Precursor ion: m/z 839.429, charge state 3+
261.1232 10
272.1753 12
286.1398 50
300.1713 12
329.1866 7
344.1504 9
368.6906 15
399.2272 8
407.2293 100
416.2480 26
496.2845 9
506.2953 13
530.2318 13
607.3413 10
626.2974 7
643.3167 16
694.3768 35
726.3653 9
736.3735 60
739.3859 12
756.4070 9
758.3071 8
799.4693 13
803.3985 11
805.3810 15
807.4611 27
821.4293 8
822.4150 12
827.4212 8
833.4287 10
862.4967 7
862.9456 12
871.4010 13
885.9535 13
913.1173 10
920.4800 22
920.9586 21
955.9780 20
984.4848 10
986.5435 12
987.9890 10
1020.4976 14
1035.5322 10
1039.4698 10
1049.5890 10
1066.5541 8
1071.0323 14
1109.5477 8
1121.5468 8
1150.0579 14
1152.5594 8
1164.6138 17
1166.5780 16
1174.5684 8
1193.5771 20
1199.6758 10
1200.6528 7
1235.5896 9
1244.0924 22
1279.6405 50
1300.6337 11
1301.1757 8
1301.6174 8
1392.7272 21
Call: AILDQGFPTAHVLLGMDPPEHTR at M+1 (about even)
Explained peaks: 368.69 [y6++], 736.37 [y6], 833.43 [prec-NH3+++], 885.95 [y16++], 987.99 [y18++], 1039.47 [y9], 1109.55 [y20++], 1152.56 [y10]

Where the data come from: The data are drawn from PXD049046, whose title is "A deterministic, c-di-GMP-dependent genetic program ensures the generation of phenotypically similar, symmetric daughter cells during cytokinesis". Sample: Myxococcus xanthus. The sample: material: cells; treatment: biotin 100 µM and cephalexin 35 µg/ml; time: 4 h; medium: 1% CTT liquid medium; extract: streptavidin enrichment of biotinylated proteins, on-bead tryptic digest. Enzyme: trypsin. MS instrument: Orbitrap Exploris 480 | fragmentation: HCD.